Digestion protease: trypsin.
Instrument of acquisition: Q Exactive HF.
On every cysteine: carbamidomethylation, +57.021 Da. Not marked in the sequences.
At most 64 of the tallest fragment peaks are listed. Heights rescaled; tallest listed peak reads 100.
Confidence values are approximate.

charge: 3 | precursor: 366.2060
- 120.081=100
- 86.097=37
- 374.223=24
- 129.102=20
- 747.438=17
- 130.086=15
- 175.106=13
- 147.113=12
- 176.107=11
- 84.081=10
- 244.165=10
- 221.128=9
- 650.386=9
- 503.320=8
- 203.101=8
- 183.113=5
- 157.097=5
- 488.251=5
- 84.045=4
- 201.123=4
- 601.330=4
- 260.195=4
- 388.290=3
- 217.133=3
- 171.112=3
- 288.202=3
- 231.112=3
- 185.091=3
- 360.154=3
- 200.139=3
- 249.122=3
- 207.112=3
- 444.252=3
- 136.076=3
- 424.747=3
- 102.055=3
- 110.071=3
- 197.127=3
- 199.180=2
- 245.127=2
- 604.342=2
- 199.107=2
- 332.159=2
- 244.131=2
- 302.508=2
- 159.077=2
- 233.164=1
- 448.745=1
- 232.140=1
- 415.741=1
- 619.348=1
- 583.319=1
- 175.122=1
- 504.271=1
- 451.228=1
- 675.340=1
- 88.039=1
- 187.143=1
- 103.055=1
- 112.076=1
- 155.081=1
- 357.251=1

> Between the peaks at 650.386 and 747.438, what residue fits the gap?
They sit 97.052 apart, and that matches proline (P) (residue mass 97.053).

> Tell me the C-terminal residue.
K, that is, lysine.

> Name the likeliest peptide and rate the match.
FTTPFDKLK
Posterior probability: 0.99

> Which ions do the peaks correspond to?
mz,ion
147.113,y1
260.195,y2
388.290,y3
503.320,y4
650.386,y5
747.438,y6
374.223,y6++
424.747,y7++
249.122,b2
129.102,y1-H2O
130.086,y1-NH3
415.741,y7-H2O++
231.112,b2-H2O
332.159,b3-H2O
221.128,a2
171.112,internal TP-CO
175.106,internal TT-CO
185.091,internal TT-H2O
199.107,internal TP
203.101,internal TT
217.133,internal PF-CO
244.131,internal DK
245.127,internal PF
360.154,internal PFD
488.251,internal PFDK
601.330,internal PFDKL
84.081,imm(K-NH3)
86.097,imm(L/I)
88.039,imm(D)
120.081,imm(F)

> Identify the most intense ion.
m/z: 120.081 | Ion: imm(F) | Description: the immonium ion of phenylalanine

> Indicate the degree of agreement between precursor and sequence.
Referenced to the computed m/z of 366.2061, the error is -0.3 ppm.

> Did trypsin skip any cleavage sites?
Yes, 1; the enzyme did not cut after K7.